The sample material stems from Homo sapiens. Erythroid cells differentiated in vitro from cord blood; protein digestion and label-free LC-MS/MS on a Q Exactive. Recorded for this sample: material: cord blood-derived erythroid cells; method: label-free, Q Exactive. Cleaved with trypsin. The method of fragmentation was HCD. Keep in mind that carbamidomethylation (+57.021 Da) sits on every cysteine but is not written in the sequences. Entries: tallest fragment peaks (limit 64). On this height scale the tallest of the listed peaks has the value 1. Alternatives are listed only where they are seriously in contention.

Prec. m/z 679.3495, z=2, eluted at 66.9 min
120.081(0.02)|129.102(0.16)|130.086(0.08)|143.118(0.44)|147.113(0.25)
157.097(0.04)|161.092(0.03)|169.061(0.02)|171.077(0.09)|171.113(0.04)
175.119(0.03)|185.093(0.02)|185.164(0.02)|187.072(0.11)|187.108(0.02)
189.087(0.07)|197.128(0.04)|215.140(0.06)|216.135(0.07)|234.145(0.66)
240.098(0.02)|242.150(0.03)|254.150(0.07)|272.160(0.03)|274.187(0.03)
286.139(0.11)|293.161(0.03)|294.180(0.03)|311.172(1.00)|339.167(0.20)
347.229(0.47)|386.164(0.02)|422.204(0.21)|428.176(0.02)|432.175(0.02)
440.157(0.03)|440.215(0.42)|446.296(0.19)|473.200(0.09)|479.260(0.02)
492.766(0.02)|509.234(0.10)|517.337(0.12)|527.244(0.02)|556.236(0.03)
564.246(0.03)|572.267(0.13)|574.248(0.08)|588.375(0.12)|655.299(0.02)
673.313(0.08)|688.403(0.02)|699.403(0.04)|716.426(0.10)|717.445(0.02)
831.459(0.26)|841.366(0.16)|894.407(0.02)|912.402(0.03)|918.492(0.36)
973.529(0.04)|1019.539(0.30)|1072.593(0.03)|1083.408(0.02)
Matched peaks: 147.113: y1+ +K, 234.145: y2+ +S, 347.229: y3+ +I, 446.296: y4+ +V, 517.337: y5+ +A, 588.375: y6+ +A, 716.426: y7+ +Q, 831.459: y8+ +D, 918.492: y9+ +S, 1019.539: y10+ +T, 169.061: b2+ +[Gln->pyro-Glu]-QG, 339.167: b4+ +GI, 440.215: b5+ +T, 527.244: b6+ +S, 841.366: b9+ +DQA, 912.402: b10+ +A, 129.102: y1-H2O+, 130.086: y1-NH3+, 216.135: y2-H2O+, 699.403: y7-NH3+, 422.204: b5-H2O+, 509.234: b6-H2O+, 311.172: a4+, 143.118: int(GI-CO), 161.092: int(TS-CO), 171.077: int(TS-H2O), 171.113: int(GI), 189.087: int(TS), 197.128: int(IT-H2O), 215.140: int(IT), 242.150: int(AAV), 254.150: int(GIT-H2O), 272.160: int(GIT), 432.175: int(TSDQ)
Proposed peptide: [Gln->pyro-Glu]-QGGITSDQAAVISK
Confidence: 0.99
Modifications: cyclisation to pyroglutamate on the N-terminus; Monoisotopic mass: 1356.6885 Da; Explained intensity: 84%; Backbone bonds with an ion: 11 of 13; Precursor neutral mass: 1356.684 Da